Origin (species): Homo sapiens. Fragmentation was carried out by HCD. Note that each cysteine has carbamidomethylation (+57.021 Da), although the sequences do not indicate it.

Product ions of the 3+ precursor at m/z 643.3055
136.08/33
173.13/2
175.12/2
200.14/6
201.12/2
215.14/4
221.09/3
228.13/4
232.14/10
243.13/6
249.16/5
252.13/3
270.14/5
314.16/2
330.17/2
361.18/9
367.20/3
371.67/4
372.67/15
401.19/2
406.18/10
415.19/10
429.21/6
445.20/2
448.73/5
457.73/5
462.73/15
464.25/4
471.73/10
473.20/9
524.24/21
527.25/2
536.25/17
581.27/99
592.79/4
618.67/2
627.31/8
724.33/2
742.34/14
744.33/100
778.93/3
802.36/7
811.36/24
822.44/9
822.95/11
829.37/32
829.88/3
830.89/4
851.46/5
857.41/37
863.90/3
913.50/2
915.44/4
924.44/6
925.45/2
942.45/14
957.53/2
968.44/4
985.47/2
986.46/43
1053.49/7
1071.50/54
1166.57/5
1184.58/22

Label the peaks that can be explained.
y_1	175.12
y_2	232.14
y_3	361.18
y_4	524.24
y_5	581.27
y_6	744.33
y_6^2+	372.67
y_7	857.41
y_7^2+	429.21
y_8	986.46
y_14^2+	829.88
b_3	270.14
b_4	367.20
b_5	464.25
b_6	627.31
b_7	742.34
b_8	829.37
b_9	942.45
b_10	1071.50
b_11	1184.58
y_8-H2O	968.44
b_3-H2O	252.13
b_7-H2O	724.33
b_8-H2O	811.36
b_9-H2O	924.44
b_10-H2O	1053.49
b_11-H2O	1166.57
int. SI-CO	173.13
int. SI	201.12
int. IQ[+0.9840]-CO	215.14
int. YG	221.09
int. IQ[+0.9840]	243.13
int. SIQ[+0.9840]	330.17
int. PPYD	473.20
immonium Y	136.08

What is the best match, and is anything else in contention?
PTAPPYDSIQ[+0.9840]IYGYEGR (confidence 99%)

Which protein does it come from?
Cadherin-11 (CDH11, P55287), residues 732 to 748; it is shared, with other genes numbering 1.

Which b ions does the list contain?
b3, b4, b5, b6, b7, b8, b9, b10 and b11.